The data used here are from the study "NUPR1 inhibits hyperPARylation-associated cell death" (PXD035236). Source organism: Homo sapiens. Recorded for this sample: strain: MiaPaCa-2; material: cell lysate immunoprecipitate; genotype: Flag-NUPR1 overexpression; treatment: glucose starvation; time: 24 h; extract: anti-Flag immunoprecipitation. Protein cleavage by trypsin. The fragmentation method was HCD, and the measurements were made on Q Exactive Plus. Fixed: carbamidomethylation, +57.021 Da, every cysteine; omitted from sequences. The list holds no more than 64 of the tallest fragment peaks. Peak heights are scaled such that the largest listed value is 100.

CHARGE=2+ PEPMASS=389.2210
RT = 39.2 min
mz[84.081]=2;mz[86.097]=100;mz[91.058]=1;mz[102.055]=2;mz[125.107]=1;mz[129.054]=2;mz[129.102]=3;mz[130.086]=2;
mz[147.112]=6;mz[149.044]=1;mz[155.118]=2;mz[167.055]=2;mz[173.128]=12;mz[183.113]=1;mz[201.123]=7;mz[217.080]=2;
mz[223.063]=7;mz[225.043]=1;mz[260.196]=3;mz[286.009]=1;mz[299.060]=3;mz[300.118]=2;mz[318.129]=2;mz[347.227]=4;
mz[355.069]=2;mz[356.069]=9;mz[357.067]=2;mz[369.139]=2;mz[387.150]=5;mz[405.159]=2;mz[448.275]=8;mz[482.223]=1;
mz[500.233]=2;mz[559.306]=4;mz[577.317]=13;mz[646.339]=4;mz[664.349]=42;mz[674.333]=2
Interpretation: LSETSIK
Match confidence: 99%
Other candidates: -
Mods: none | Calculated monoisotopic mass: 776.4280 Da | Precursor error: -0.7 ppm | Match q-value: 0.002 | Protein: LIM domain and actin-binding protein 1 (LIMA1, Q9UHB6) | Protein positions: 262-268 | Taxon: Homo sapiens
Annotation: 86.097 = imm. L/I, 664.349 = y6+, 577.317 = y5+, 173.128 = a2+, 448.275 = y4+, 201.123 = b2+, 147.112 = y1+, 347.227 = y3+, 559.306 = y5-H2O+, 646.339 = y6-H2O+, 260.196 = y2+, 129.102 = y1-H2O+, 500.233 = b5-H2O+, 300.118 = internal SET-H2O, 318.129 = internal SET, 130.086 = y1-NH3+, 405.159 = internal SETS, 102.055 = imm. E, 217.080 = internal SE, 84.081 = imm. K-NH3, 183.113 = b2-H2O+